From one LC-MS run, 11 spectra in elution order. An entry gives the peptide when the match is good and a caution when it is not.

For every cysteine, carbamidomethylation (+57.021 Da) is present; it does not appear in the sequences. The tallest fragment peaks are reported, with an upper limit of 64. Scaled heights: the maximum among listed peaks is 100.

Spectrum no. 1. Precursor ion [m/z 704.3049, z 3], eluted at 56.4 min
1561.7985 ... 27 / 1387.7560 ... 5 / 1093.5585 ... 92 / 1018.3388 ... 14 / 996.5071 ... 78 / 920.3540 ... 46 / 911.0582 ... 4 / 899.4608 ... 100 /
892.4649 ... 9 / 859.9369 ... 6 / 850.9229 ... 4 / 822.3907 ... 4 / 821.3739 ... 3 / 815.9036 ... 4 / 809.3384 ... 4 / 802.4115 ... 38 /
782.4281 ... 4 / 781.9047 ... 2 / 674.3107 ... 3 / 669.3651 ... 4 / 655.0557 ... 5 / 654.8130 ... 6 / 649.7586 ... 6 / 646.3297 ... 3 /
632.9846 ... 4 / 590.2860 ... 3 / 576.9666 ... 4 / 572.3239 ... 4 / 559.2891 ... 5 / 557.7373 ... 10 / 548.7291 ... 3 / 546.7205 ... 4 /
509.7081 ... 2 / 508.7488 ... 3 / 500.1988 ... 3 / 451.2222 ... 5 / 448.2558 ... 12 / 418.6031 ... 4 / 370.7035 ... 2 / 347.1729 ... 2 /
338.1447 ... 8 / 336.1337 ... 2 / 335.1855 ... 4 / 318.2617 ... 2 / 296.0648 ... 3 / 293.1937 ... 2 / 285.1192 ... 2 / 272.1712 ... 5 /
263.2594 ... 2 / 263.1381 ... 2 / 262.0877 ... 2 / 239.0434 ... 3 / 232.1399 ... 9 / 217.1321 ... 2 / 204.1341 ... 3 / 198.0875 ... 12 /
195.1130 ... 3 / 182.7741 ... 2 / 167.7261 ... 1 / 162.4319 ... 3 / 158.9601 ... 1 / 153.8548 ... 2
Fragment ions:
195.1130	int. PP
198.0875	b3-H3PO4
204.1341	y2
239.0434	b2
285.1192	b4-H3PO4
296.0648	b3
448.2558	y4
557.7373	b11-H3PO4 2+
559.2891	y5-NH3
802.4115	y7
899.4608	y8
920.3540	b9-H3PO4
996.5071	y9
1018.3388	b9
1093.5585	y10
1561.7985	y14
Best hit: S[Phospho]AGSS[Phospho]PSRQPPPPEQPFGK
Confidence in the match: very likely
Precursor mass error: +0.3 ppm | Observed mass: 2109.893 Da

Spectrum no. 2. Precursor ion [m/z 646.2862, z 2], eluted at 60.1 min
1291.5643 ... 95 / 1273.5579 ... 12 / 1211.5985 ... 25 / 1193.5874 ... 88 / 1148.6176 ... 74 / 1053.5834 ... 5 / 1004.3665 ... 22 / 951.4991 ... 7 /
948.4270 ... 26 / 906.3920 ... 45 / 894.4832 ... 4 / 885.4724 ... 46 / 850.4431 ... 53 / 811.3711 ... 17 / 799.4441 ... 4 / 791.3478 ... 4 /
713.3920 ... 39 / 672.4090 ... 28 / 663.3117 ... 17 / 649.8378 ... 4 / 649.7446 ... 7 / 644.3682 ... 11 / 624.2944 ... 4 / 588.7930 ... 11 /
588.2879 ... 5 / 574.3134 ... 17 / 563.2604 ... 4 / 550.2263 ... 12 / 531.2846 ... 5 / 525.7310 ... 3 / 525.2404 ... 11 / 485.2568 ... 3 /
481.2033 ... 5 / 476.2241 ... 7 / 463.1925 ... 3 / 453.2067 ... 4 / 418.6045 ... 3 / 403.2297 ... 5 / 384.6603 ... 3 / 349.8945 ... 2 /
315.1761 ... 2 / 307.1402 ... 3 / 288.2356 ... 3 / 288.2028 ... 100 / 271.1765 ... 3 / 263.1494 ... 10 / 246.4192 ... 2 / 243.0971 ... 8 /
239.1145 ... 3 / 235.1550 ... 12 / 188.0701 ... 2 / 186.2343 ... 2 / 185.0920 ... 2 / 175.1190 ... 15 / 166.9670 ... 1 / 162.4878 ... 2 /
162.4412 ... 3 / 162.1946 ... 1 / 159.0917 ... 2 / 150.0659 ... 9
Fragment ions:
175.1190	y1
239.1145	int. TH
243.0971	b2
271.1765	y2-NH3
288.2028	y2
403.2297	y3
453.2067	a4
463.1925	b4-H2O
481.2033	b4
525.2404	y8 2+
531.2846	y4
550.2263	b5-H3PO4
644.3682	y5
663.3117	b6-H3PO4
713.3920	y6-H3PO4
811.3711	y6
850.4431	y7-H3PO4
906.3920	b8-H3PO4
948.4270	y7
951.4991	y8-H3PO4
1004.3665	b8
1291.5643	precursor
Best hit: [Acetyl]-AETHS[Phospho]LQDLR
Confidence in the match: near certain
Precursor mass error: -2.1 ppm | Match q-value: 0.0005 | Observed mass: 1290.558 Da

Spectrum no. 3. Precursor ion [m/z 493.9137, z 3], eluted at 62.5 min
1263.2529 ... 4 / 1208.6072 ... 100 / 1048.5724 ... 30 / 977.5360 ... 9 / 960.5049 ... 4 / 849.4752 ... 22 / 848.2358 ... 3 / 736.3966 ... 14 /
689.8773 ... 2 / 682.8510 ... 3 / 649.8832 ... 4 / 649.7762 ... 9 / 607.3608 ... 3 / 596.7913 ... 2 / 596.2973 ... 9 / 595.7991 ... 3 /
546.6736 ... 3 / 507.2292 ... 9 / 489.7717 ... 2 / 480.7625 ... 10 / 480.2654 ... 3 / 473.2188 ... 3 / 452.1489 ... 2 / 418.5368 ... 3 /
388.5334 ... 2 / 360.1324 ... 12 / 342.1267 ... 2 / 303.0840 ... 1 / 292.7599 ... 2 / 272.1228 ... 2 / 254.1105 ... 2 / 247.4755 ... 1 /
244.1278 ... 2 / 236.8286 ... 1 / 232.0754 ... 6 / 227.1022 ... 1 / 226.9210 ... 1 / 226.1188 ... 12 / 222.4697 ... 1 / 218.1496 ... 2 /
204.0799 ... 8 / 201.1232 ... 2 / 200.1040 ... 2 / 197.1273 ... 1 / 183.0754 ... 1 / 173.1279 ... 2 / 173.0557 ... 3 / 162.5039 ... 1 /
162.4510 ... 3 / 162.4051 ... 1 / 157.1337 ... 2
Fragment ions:
173.0557	b2
200.1040	int. AQ
201.1232	y2-NH3
204.0799	int. CA-CO
218.1496	y2
232.0754	int. CA
244.1278	a3
254.1105	b3-H2O
272.1228	b3
360.1324	int. CAQ
473.2188	int. CAQI
480.2654	y8-H2O 2+
480.7625	y8-NH3 2+
595.7991	y10-H2O 2+
596.2973	y10-NH3 2+
607.3608	y5
682.8510	y12 2+
736.3966	y6
849.4752	y7
960.5049	y8-NH3
977.5360	y8
1048.5724	y9
1208.6072	y10
Best hit: DGVCAQIEKNFAK
Confidence in the match: near certain
Precursor mass error: +0.3 ppm | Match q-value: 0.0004 | Observed mass: 1478.719 Da

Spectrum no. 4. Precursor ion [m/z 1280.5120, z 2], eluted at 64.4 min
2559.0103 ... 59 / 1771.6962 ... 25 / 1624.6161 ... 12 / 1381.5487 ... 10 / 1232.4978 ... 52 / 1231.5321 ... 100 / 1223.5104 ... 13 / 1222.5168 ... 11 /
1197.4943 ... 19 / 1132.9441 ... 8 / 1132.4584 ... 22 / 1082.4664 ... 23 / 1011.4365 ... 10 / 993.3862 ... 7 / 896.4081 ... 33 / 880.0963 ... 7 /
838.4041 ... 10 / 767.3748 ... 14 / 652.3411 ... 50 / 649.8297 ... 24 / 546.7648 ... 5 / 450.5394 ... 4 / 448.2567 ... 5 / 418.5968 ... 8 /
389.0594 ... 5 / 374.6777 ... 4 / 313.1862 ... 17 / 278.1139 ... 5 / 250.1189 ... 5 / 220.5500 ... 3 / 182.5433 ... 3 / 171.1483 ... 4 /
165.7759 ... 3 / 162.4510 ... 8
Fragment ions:
171.1483	a2
250.1189	int. NY-CO
278.1139	int. NY
313.1862	b3
652.3411	y5
767.3748	y6
838.4041	b7
896.4081	y7
1011.4365	y8
1082.4664	y9
1132.4584	y19-H3PO4 2+
1197.4943	y10
1231.5321	precursor-H3PO4 2+
1381.5487	y12-H3PO4
1624.6161	y14-H3PO4
1771.6962	y15-H3PO4
Best hit: VVNYSQFNES[Phospho]DDADEDYGREK
Confidence in the match: near certain
Precursor mass error: +0.8 ppm | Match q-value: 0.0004 | Observed mass: 2559.009 Da

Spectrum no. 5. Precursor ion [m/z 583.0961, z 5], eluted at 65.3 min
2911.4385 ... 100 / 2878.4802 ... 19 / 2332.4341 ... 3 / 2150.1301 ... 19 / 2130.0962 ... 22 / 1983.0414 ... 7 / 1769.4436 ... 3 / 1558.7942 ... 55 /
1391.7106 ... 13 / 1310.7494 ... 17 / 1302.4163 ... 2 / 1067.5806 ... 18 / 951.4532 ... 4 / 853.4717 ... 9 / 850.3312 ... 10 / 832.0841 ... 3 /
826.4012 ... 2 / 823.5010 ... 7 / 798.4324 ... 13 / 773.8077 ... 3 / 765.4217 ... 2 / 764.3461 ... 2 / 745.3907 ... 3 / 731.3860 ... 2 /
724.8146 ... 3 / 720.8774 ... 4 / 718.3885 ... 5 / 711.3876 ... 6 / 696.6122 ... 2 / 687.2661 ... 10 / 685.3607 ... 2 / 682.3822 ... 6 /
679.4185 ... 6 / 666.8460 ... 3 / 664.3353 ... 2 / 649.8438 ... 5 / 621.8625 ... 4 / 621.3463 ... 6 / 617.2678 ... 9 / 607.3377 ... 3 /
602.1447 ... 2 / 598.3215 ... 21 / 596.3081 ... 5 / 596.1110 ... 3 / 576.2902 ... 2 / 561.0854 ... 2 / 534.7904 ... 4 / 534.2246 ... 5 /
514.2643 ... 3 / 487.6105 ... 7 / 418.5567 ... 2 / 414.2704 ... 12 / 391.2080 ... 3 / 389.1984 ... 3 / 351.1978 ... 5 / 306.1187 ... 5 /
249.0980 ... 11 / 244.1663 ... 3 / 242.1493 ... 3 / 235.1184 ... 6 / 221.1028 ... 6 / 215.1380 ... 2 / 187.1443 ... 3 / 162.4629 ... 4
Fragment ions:
221.1028	a2
249.0980	b2
306.1187	b3
414.2704	y4
534.2246	b5
617.2678	b6-H2O
823.5010	y8
1391.7106	y24-H2O 2+
1983.0414	y17
2130.0962	y18
2911.4385	precursor
Best hit: [Gln->pyro-Glu]-QHGLDTFFEHEKQHENKPLAQGPLK
Confidence in the match: very likely
Precursor mass error: +1.0 ppm | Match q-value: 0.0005 | From protein: Cytosolic 5'-nucleotidase 1A-like (LOC113121117, A0A6P6RQ43) | Protein positions: 223-247 | Observed mass: 2910.444 Da

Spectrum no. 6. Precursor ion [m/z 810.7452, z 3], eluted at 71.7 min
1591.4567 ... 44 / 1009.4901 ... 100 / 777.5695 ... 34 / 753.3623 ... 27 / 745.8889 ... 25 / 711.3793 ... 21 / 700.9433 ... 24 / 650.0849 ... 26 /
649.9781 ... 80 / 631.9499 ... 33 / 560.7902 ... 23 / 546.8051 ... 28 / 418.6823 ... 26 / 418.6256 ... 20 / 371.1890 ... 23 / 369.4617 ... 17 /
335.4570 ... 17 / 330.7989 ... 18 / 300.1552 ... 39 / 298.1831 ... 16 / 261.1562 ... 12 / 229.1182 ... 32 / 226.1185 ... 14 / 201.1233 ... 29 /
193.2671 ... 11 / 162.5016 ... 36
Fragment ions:
201.1233	a2
229.1182	b2
261.1562	y2
300.1552	b3
371.1890	b4
560.7902	b10 2+
711.3793	b13 2+
745.8889	b14-H2O 2+
1009.4901	y10
Best hit: DLAAEQNKHITSISIGSAEGFNK
Confidence in the match: very likely
Precursor mass error: -2.0 ppm | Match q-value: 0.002 | From protein: Cytoplasmic dynein 1 heavy chain 1 (LOC113098458, A0A6P6PDZ4) | Protein positions: 4056-4078 | Observed mass: 2429.214 Da

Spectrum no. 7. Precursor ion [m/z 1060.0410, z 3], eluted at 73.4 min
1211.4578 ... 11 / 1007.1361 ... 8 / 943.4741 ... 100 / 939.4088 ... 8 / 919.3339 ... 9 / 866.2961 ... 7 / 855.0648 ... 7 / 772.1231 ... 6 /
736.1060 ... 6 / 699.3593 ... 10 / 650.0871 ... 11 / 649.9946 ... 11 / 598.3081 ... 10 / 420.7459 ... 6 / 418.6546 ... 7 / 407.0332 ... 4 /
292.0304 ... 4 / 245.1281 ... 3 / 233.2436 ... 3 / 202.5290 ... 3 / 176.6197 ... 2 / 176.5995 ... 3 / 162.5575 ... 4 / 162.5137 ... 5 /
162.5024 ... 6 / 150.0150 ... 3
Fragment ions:
245.1281	int. PF
598.3081	y5
699.3593	y6
919.3339	b8
943.4741	y8
1211.4578	b10
Best hit: SFHSDSEEYEDS[Phospho]DSES[Phospho]EDPFTSHQAR
Confidence in the match: long shot
Competing matches: SFHSDSEEYEDSDS[Phospho]ES[Phospho]EDPFTSHQAR [long shot]; SFHSDSEEYEDS[Phospho]DS[Phospho]ESEDPFTSHQAR [long shot]
Same sequence; the site is what is uncertain.
Observed mass: 3177.101 Da

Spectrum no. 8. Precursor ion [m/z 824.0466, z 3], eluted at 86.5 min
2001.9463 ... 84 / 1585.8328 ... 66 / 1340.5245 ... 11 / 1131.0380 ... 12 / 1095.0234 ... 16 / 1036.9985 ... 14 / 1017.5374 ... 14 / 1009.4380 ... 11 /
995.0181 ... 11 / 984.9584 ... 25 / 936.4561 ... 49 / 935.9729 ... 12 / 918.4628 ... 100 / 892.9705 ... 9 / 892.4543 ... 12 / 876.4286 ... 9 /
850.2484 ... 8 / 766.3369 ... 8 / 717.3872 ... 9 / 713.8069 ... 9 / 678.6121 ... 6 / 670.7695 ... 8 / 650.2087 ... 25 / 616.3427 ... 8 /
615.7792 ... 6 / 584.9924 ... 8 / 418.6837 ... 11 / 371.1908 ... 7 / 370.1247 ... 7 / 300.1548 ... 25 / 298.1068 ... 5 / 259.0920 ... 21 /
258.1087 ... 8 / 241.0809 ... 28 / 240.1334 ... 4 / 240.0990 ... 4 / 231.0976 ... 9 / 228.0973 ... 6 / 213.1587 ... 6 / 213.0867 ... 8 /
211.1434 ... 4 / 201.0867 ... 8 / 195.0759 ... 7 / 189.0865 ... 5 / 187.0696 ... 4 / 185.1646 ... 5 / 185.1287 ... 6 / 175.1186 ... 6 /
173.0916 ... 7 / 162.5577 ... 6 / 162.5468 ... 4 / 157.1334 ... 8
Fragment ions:
157.1334	a2
173.0916	int. TA
175.1186	y1
185.1287	b2
185.1646	int. IV-CO
187.0696	int. AD
201.0867	int. AE
213.1587	int. IV
258.1087	int. ADA
300.1548	b3
371.1908	b4
616.3427	y5
670.7695	b12 2+
717.3872	y6
892.4543	y17-H3PO4 2+
918.4628	y9
935.9729	y18-H3PO4 2+
984.9584	y18 2+
1017.5374	y10
1036.9985	y20-H3PO4 2+
1340.5245	b12
1585.8328	y15
2001.9463	y19-H3PO4
Best hit: LADAMSES[Phospho]PSRDIVGSGTAELQR
Confidence in the match: very likely
Competing matches: LADAMSESPS[Phospho]RDIVGSGTAELQR [long shot]
Same sequence; the site is what is uncertain.
Precursor mass error: -1.1 ppm | From protein: BCAS3 microtubule associated cell migration factor (bcas3, A0A6P6LC79) | Protein positions: 860-882 | Observed mass: 2469.118 Da

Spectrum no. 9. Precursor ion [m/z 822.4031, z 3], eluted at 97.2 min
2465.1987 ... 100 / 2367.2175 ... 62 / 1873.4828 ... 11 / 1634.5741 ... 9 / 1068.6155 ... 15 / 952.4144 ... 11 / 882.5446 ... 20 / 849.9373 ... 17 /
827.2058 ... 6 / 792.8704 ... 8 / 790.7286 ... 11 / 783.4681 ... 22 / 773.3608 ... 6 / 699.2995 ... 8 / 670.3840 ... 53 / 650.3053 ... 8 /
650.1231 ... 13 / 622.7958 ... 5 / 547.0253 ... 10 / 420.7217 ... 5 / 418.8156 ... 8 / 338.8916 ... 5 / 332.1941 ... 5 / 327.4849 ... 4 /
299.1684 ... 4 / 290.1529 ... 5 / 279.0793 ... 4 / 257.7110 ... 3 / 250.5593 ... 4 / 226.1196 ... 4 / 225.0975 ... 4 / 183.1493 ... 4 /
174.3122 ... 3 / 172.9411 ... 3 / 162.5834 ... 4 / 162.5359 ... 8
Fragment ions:
226.1196	int. PAG
332.1941	y3
650.3053	b13-H3PO4 2+
670.3840	y7
699.2995	b13 2+
783.4681	y8
792.8704	b15-H3PO4 2+
882.5446	y9
952.4144	b10-H3PO4
1068.6155	y10
2465.1987	precursor
Best hit: LSSESQHGGS[Phospho]PIHWVLPAGINAK
Confidence in the match: toss-up
Competing matches: LS[Phospho]SESQHGGSPIHWVLPAGINAK [long shot]; LSSES[Phospho]QHGGSPIHWVLPAGINAK [long shot]; LSS[Phospho]ESQHGGSPIHWVLPAGINAK [long shot]
Same sequence; the site is what is uncertain.
From protein: YTH domain-containing family protein (ythdc1, A0A6P6P3X8) | Protein positions: 357-379 | Observed mass: 2464.187 Da

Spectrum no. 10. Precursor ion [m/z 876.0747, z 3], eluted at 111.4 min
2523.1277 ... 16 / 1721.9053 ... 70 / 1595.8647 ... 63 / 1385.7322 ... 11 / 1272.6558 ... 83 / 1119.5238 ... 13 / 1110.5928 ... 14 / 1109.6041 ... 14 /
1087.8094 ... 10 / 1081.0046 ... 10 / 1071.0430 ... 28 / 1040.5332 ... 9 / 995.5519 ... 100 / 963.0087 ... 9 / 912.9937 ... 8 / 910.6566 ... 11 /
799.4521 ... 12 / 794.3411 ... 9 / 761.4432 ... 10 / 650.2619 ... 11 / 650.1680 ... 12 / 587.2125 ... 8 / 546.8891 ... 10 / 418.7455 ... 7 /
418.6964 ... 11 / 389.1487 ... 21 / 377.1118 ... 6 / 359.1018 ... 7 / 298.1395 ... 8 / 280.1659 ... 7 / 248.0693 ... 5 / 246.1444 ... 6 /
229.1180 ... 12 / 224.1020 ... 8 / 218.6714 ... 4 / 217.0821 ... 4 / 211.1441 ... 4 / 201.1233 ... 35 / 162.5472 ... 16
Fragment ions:
201.1233	a2
211.1441	int. PI
217.0821	int. SE
229.1180	b2
248.0693	int. CS
359.1018	int. CSE-H2O
377.1118	int. CSE
389.1487	b3
587.2125	b5-H2O
761.4432	y7
995.5519	y9
1109.6041	y10
1119.5238	y20 2+
1272.6558	y11
1385.7322	y12
1595.8647	y14
1721.9053	y16-H3PO4
Best hit: DLCSETTGS[Phospho]PIIYNPHTALSIEK
Confidence in the match: likely
Competing matches: DLCSET[Phospho]TGSPIIYNPHTALSIEK [long shot]; DLCSETT[Phospho]GSPIIYNPHTALSIEK [long shot]; DLCS[Phospho]ETTGSPIIYNPHTALSIEK [long shot]
Same sequence; the site is what is uncertain.
From protein: Probable ATP-dependent RNA helicase DHX35 (dhx35, A0A6P6J4D1) | Protein positions: 25-47 | Observed mass: 2625.202 Da

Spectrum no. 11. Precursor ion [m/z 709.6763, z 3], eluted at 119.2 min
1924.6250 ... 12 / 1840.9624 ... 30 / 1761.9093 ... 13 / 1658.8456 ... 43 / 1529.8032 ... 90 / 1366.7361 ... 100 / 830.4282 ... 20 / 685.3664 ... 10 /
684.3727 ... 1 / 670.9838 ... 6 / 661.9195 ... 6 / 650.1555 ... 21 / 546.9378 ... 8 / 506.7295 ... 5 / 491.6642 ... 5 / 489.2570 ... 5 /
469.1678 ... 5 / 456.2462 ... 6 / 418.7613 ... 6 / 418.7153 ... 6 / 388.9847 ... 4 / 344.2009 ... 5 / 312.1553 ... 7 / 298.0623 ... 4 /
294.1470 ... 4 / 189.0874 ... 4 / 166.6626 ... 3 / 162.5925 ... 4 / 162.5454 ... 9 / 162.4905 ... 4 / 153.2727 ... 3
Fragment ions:
189.0874	b2
469.1678	b4
685.3664	y5
1366.7361	y11
1529.8032	y12
1658.8456	y13
1840.9624	y15-H3PO4
Best hit: STS[Phospho]LEYPFVLPQPCRPR
Confidence in the match: likely
Competing matches: S[Phospho]TSLEYPFVLPQPCRPR [long shot]
Same sequence; the site is what is uncertain.
Observed mass: 2126.007 Da

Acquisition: Sample source (organism): Carassius carassius. Sample details: material: brain; extract: phosphopeptides (TiO2 enrichment). Protease used: trypsin. Which instrument? Q Exactive.